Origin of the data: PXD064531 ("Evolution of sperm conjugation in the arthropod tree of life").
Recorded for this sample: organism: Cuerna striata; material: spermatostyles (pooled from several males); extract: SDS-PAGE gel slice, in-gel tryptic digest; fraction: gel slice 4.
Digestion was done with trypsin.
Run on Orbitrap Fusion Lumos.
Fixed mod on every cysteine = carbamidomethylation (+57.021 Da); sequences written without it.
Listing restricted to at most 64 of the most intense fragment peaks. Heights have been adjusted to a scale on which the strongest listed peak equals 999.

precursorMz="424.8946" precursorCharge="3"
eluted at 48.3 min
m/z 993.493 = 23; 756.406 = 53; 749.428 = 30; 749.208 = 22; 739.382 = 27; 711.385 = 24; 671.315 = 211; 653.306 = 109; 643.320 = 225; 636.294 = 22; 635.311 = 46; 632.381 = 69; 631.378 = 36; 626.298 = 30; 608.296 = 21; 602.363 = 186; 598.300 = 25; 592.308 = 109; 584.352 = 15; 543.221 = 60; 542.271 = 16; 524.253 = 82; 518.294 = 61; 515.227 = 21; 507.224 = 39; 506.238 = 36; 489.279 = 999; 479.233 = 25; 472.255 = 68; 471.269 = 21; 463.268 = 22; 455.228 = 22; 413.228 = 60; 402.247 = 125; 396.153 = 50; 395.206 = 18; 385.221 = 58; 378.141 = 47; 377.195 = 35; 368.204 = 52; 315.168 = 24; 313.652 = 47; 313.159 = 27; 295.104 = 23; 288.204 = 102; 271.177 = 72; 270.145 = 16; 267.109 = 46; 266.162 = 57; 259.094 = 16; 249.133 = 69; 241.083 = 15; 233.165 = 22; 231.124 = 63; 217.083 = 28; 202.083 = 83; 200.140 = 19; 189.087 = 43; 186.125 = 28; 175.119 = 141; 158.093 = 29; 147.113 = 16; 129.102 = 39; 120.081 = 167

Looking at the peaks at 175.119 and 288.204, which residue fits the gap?
The gap comes to 113.085. The residue that fits is leucine or isoleucine (L/I), residue mass 113.084.

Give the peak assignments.
175.119: y1+ +R | 288.204: y2+ +I | 402.247: y3+ +N | 489.279: y4+ +S | 602.363: y5+ +I | 749.428: y6+ +F | 266.162: b2+ +KH | 395.206: b3+ +E | 524.253: b4+ +E | 671.315: b5+ +F | 158.093: y1-NH3+ | 271.177: y2-NH3+ | 385.221: y3-NH3+ | 471.269: y4-H2O+ | 472.255: y4-NH3+ | 584.352: y5-H2O+ | 249.133: b2-NH3+ | 377.195: b3-H2O+ | 506.238: b4-H2O+ | 507.224: b4-NH3+ | 653.306: b5-H2O+ | 643.320: a5+ | 202.083: int(SN) | 241.083: int(EE-H2O) | 259.094: int(EE) | 267.109: int(HE) | 315.168: int(ISN) | 378.141: int(HEE-H2O) | 396.153: int(HEE) | 543.221: int(HEEF) | 120.081: immonium F

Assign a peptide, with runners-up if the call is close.
KHEEFISNIR
Estimated confidence: 0.99
Other contenders: -

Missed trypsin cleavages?
1, after K1.

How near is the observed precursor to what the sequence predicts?
Theoretical m/z 424.8947; mass error -0.2 ppm.